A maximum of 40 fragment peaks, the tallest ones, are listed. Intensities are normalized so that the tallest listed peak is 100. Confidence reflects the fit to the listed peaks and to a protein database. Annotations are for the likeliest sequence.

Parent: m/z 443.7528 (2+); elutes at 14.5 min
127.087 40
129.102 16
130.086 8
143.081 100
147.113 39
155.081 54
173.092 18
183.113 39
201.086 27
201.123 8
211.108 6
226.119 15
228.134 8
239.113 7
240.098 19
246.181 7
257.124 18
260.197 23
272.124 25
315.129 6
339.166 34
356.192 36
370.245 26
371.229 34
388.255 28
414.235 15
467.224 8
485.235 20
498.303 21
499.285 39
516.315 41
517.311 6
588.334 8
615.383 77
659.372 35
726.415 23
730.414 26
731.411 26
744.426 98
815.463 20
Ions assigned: 147.11 [y1], 260.20 [y2], 388.26 [y3], 516.32 [y4], 615.38 [y5], 744.43 [y6], 815.46 [y7], 143.08 [b2], 272.12 [b3], 129.10 [y1-H2O], 130.09 [y1-NH3], 370.25 [y3-H2O], 371.23 [y3-NH3], 498.30 [y4-H2O], 499.29 [y4-NH3], 726.42 [y6-H2O], 173.09 [int AE-CO], 201.09 [int AE], 228.13 [int VQ], 257.12 [int QQ], 356.19 [int VQQ], 485.24 [int EVQQ]
Top candidate: AAEVQQLK
Est. probability: 99%
Theoretical neutral mass: 885.4920 Da; Matched intensity: 67%; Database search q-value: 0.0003; Protein match: 5,6,7,8-tetrahydromethanopterin hydro-lyase (THSYN_31765, A0A2K8UIW8); Species: Candidatus Thiodictyon; Observed mass: 885.491 Da

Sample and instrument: organism=Candidatus Thiodictyon syntrophicum str. Cad16. The sample: strain: Cad16T; genome: GCA_002813775.1; material: cells from in situ dialysis bag culture; medium: autotrophic Pfennig's medium II; setting: Lake Cadagno chemocline, in situ. Digestion enzyme: trypsin. Peptides were fragmented with HCD and the spectra were recorded on Q Exactive.